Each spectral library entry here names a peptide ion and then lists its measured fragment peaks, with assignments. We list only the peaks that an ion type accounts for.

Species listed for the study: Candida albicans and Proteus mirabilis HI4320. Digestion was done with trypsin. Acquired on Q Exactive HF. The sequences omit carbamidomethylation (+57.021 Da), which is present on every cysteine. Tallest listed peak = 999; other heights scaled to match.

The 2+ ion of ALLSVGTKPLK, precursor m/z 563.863
129.1024[661](y1-H2O+)  130.0866[227](y1-NH3+)  147.1128[267](y1+)
157.1336[999](a2+)  159.0761[52](int GT)  159.1127[149](int SV-CO)
173.1281[149](int LS-CO)  183.1126[76](int LS-H2O)  183.1493[132](int PL-CO)
185.1284[698](b2+)  187.1080[118](int SV)  201.1227[177](int LS)
211.1431[124](int PL)  212.1400[59](int TK-H2O)  230.1493[138](int TK)
240.1339[47](int VGT-H2O)  244.1295[37](int SVG)  258.1436[63](int VGT)
260.1963[100](y2+)  269.1618[124](int GTK-H2O)  287.1718[85](int GTK)
298.2119[84](b3+)  339.2378[78](y3-H2O+)  345.1768[101](int SVGT)
357.2497[541](y3+)  367.2318[120](b4-H2O+)  385.2455[45](b4+)
485.3459[109](y4+)  643.4136[403](y6+)  742.4828[164](y7+)
829.5127[369](y8+)  942.5927[116](y9+)
Assignment confidence: almost certain

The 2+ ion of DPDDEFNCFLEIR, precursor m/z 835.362
120.0809[392](imm F)  158.0926[152](y1-NH3+)  175.1192[862](y1+)
185.0920[946](a2+)  195.0767[126](b2-H2O+)  213.0873[662](b2+)
231.0616[102](int DD)  261.1584[82](int FL)  262.1180[115](int FN)
271.1773[127](y2-NH3+)  275.0813[144](int NC)  288.2029[999](y2+)
308.1056[84](int CF)  310.1038[278](b3-H2O+)  328.1135[919](b3+)
360.1033[102](int DDE)  417.2449[285](y3+)  422.1506[148](int FNC)
425.1300[128](b4-H2O+)  443.1411[589](b4+)  530.3278[282](y4+)
554.1729[98](b5-H2O+)  572.1838[266](b5+)  677.3988[353](y5+)
719.2518[126](b6+)  837.4246[436](y6+)  951.4700[573](y7+)
1081.5157[89](y8-NH3+)  1098.5432[699](y8+)  1227.5759[278](y9+)
1342.5968[283](y10+)
Assignment confidence: almost certain